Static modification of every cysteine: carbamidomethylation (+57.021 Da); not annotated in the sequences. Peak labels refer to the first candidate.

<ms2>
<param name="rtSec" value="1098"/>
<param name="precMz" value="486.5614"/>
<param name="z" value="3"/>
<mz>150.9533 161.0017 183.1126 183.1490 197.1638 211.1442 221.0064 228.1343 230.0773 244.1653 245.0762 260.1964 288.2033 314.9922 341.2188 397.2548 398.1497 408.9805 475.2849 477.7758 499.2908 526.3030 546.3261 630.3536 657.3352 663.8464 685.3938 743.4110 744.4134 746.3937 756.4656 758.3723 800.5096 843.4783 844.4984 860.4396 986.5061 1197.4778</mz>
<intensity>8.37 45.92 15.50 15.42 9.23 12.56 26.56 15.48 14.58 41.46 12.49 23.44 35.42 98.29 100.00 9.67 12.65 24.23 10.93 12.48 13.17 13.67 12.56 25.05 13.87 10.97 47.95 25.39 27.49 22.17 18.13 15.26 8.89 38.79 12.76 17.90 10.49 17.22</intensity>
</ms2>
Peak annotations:
b2: 228.1343
y2: 260.1964
y3: 397.2548
y4: 526.3030
y5: 657.3352
y6: 758.3723
Putative IDs:
#1 INDENNTMEHIK (fairly confident, 90%)
Calculated mass: 1456.6616 Da
Share of listed intensity explained: 10%
Bond coverage: 6 of 11

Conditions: Conditions of this sample: organism: Plasmodium falciparum. Protein cleavage by trypsin. MS2 fragmentation method: HCD.